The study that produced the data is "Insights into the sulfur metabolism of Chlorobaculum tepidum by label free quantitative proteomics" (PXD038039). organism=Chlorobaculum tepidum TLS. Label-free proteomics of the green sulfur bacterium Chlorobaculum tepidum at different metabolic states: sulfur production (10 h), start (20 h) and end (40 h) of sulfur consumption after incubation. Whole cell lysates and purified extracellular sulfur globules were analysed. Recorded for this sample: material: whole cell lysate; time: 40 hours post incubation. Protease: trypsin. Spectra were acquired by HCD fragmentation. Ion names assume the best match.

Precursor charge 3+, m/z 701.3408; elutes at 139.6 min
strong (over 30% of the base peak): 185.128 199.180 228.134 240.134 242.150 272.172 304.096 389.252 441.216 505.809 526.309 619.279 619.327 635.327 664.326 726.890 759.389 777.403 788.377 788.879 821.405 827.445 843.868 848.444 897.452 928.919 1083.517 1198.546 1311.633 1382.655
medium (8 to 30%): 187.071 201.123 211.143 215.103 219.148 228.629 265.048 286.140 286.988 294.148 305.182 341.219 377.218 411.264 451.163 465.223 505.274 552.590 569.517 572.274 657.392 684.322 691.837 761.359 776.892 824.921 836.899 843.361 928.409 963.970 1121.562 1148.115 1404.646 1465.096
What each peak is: 242.150 [GLA internal], 304.096 [b3], 341.219 [VGLA internal], 389.252 [y3], 451.163 [b4], 526.309 [y4], 691.837 [y12(2+)], 776.892 [y14(2+)], 897.452 [y7], 1083.517 [y9], 1198.546 [y10], 1311.633 [y11], 1382.655 [y12]
Proposed peptide: DGMFVGLALDADNQEHLTR [confident]
Formula: C89H140N26O31S; Monoisotopic mass: 2100.9899 Da; Backbone bonds with an ion: 10 of 18; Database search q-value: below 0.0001; Source protein: Flavodoxin (fld, Q8KBP7); Location: 135-153; Species: Chlorobaculum tepidum; Order not fixed by the main ion series: D1-M3, G6-L7, A11-D12, N13-E15, L17-R19